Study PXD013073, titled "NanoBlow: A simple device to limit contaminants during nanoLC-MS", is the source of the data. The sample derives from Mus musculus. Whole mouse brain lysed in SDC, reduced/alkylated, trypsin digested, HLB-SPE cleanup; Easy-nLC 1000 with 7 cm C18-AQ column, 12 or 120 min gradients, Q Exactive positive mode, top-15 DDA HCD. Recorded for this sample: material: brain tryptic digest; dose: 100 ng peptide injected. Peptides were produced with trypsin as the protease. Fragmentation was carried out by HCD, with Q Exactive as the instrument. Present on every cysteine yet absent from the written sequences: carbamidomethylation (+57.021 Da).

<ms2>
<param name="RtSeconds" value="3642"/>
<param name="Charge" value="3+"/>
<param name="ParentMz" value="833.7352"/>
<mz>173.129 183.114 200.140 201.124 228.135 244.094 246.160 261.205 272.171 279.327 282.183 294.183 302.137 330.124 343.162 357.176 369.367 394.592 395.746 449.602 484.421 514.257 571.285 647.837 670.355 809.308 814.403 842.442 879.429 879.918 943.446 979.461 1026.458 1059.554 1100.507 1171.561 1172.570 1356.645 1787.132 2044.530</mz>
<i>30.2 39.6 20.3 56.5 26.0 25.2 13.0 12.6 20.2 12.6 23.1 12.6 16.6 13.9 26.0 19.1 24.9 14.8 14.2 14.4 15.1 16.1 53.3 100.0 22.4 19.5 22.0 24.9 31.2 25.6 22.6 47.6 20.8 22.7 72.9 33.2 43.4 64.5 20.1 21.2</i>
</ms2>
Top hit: VTVDQAEEATVGQAEEATVGHTEK
Reliability: 90%
Lower-ranked matches: none close
Modifications: none; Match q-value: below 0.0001; From protein: A-kinase anchor protein 5 (Akap5, D3YVF0); Neutral mass: 2498.184 Da; Stretches of unproven order: V1-T2, V3-E8, T10-V11, G12-Q13, A14-E16, A17-T18, H21-K24
Matched peaks: 514.257 = y4 | 571.285 = y5 +G | 670.355 = y6 +V | 842.442 = y8 +AT | 1171.561 = y11 +AEE | 1356.645 = y13 +GQ | 814.403 = y16++ +ATV | 201.124 = b2 +VT | 943.446 = b9 | 183.114 = b2-H2O | 282.183 = b3-H2O | 173.129 = a2 | 244.094 = int. DQ | 302.137 = int. EAT | 343.162 = int. VDQ | 1172.570 = y11 isotope